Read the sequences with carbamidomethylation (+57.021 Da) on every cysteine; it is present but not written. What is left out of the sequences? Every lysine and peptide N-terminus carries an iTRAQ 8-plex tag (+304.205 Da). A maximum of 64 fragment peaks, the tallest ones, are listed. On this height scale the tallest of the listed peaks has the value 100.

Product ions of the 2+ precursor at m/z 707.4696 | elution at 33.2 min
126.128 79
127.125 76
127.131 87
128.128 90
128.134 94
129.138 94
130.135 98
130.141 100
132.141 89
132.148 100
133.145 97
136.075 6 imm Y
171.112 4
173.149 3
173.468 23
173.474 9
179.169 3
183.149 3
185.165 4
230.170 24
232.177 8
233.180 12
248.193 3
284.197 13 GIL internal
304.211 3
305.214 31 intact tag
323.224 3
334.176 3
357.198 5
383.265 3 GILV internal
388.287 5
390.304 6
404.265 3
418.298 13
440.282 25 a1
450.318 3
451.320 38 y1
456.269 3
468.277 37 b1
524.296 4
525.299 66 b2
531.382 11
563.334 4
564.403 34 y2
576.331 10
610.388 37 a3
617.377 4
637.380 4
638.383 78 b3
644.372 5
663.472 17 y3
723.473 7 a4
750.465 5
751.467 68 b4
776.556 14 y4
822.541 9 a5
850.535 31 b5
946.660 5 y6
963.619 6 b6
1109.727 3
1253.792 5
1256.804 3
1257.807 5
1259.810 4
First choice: YGILVLK
ID confidence: fairly confident
Close rivals: YGLLVIK - doubtful
Calculated monoisotopic mass: 1412.9216 Da
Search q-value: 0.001
Measured neutral mass: 1412.925 Da

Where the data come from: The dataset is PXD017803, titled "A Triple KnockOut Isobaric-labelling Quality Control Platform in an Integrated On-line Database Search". Source species: Saccharomyces cerevisiae. Proteins were digested with trypsin. Fragmentation type: HCD.